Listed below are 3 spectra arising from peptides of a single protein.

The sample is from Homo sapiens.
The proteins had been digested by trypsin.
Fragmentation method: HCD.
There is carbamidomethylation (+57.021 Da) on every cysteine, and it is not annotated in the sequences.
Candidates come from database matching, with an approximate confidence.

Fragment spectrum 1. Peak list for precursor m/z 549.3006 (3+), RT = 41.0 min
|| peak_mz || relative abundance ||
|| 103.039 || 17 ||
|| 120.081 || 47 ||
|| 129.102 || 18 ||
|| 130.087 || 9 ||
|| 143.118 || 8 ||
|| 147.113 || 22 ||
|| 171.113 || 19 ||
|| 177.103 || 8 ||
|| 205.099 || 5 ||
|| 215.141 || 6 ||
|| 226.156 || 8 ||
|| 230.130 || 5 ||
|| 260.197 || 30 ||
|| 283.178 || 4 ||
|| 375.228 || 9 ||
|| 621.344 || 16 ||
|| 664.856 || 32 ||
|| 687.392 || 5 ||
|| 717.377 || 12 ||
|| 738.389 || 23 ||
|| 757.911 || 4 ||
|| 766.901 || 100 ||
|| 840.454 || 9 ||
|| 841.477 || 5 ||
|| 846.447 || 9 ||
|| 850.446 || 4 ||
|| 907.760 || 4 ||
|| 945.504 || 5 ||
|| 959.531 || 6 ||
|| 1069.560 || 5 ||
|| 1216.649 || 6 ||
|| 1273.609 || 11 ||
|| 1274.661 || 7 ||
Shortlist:
- IGFSGPKLEGGEVDLK, 99%
Assigned peaks: 120.08 -> imm. F | 129.10 -> y1-H2O | 130.09 -> y1-NH3 | 143.12 -> a2 | 147.11 -> y1 | 171.11 -> b2 | 177.10 -> int(GF-CO) | 205.10 -> int(GF) | 226.16 -> int(PK) | 260.20 -> y2 | 283.18 -> int(GPK) | 375.23 -> y3 | 621.34 -> y12 2+ | 664.86 -> y13 2+ | 717.38 -> y7 | 738.39 -> y14 2+ | 766.90 -> y15 2+

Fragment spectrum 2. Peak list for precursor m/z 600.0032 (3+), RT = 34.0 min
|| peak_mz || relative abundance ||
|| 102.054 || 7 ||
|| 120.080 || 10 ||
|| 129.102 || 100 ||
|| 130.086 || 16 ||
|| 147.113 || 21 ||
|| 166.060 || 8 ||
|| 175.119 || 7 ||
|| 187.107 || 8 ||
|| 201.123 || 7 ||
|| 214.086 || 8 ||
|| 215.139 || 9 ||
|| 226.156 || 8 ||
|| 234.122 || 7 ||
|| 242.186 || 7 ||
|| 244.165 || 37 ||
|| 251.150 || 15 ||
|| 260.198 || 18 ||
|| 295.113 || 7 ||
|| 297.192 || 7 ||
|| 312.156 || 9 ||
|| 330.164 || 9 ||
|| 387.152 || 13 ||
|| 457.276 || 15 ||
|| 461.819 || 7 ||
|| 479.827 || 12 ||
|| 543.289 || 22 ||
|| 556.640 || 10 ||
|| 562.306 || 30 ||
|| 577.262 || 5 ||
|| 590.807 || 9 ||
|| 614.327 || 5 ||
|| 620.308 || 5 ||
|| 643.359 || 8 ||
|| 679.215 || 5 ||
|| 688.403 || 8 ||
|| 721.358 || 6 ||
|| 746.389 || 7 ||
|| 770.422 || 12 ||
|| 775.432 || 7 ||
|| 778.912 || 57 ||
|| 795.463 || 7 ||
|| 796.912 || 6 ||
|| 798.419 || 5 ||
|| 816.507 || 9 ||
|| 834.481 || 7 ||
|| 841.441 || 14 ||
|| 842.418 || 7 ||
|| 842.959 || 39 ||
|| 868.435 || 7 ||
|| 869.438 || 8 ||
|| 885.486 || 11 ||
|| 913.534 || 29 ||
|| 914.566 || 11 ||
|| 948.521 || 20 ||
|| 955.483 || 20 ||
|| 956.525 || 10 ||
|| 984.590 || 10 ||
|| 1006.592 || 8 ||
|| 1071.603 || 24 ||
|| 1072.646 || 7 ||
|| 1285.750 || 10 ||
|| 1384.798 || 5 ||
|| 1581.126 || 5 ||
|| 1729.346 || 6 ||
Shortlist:
- IKGDVDVSAPKLEGELK, 99%
Assigned peaks: 102.05 -> imm. E | 129.10 -> y1-H2O | 130.09 -> y1-NH3 | 147.11 -> y1 | 242.19 -> b2 | 260.20 -> y2 | 297.19 -> int(APK) | 387.15 -> int(GDVD) | 457.28 -> y8 2+ | 562.31 -> y16 3+ | 643.36 -> y12 2+ | 778.91 -> y15 2+ | 842.96 -> y16 2+ | 868.44 -> b9-NH3 | 869.44 -> b9-NH3 isotope | 913.53 -> y8 | 1071.60 -> y10

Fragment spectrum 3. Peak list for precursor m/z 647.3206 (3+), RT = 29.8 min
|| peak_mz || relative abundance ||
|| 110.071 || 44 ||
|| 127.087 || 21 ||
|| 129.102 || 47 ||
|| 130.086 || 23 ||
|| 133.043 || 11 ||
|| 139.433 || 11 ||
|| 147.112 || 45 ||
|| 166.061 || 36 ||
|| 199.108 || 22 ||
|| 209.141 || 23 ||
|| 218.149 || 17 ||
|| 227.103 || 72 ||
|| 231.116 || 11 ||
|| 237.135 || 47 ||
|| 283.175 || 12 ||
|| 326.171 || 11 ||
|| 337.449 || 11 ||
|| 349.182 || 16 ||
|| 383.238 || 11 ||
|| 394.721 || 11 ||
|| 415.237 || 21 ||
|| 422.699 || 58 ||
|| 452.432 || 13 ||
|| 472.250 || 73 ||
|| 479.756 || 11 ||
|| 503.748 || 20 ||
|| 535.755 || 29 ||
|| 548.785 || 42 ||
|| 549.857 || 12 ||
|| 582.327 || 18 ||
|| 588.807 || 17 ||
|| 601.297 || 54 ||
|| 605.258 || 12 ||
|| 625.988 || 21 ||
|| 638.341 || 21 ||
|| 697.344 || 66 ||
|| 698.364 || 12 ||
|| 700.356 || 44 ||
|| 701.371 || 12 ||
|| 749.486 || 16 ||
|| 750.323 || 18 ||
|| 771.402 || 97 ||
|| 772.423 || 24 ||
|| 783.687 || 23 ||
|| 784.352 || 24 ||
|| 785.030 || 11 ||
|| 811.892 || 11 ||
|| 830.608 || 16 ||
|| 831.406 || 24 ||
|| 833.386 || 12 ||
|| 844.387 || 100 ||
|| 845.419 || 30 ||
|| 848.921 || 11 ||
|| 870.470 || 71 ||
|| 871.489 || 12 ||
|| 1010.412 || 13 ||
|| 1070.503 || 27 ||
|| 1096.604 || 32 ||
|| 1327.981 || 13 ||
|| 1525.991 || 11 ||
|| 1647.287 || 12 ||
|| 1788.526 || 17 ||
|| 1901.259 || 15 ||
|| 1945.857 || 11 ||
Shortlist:
- GPKLDADM[Oxidation]PEVAVEGPNGK, 99%
Assigned peaks: 127.09 -> a2 | 129.10 -> y1-H2O | 130.09 -> y1-NH3 | 147.11 -> y1 | 199.11 -> int(PE-CO) | 227.10 -> int(PE) | 283.18 -> b3 | 326.17 -> int(PEV) | 349.18 -> b7 2+ | 415.24 -> y4 | 422.70 -> b8 2+ | 472.25 -> y5 | 535.76 -> b10 2+ | 548.79 -> y11 2+ | 582.33 -> b6 | 601.30 -> y6 | 625.99 -> parent-CH4SO 3+ | 697.34 -> b7 | 700.36 -> y7 | 771.40 -> y8 | 811.89 -> b16 2+ | 844.39 -> b8 | 870.47 -> y9 | 1070.50 -> b10

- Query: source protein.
  Neuroblast differentiation-associated protein AHNAK (AHNAK, Q09666).